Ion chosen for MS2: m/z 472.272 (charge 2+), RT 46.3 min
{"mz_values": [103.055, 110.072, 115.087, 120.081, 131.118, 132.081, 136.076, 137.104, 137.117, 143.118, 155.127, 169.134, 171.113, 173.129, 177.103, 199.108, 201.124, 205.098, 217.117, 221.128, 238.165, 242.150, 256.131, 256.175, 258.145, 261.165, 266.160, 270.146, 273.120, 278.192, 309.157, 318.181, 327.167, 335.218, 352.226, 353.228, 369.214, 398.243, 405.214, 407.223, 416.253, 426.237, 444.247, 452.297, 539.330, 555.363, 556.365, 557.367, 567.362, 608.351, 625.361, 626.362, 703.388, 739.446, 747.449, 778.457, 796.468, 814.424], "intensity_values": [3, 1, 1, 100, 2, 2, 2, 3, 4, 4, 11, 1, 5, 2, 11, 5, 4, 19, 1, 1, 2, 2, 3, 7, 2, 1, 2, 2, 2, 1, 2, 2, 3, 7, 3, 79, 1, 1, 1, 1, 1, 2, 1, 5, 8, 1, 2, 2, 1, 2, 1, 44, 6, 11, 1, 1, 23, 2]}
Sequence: FGISSVPTK[Label:13C(6)15N(2)]
Confidence: firm, 99%
Alternatives: n/a
Molecular formula: C37[13C]6H70N8[15N]2O13 | Calculated mass: 942.5266 Da | Bond coverage: 8 of 8 | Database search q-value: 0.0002 | Taxon: Homo sapiens | Measured neutral mass: 942.529 Da
What each peak is: y1 at 155.127; y2 at 256.175; y3 at 353.228; y4 at 452.297; y5 at 539.330; y6 at 626.362; y7 at 739.446; y8 at 796.468; b2 at 205.098; b3 at 318.181; b4 at 405.214; y1-H2O at 137.117; y2-H2O at 238.165; y3-H2O at 335.218; y5-H2O^2 at 261.165; y6-H2O at 608.351; y8-H2O at 778.457; a2 at 177.103; GI-CO internal at 143.118; GI internal at 171.113; IS-CO internal at 173.129; PT internal at 199.108; IS internal at 201.124; GIS internal at 258.145; immonium F at 120.081

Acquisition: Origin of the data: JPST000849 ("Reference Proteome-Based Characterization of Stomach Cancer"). Organism of origin: Homo sapiens. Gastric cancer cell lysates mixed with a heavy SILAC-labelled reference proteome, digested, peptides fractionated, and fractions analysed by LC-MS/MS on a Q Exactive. Recorded for this sample: strain: SNU-16; material: cells; health: stomach cancer; fraction: fraction 6. Proteins were cut into peptides with trypsin. Acquired on Q Exactive with HCD.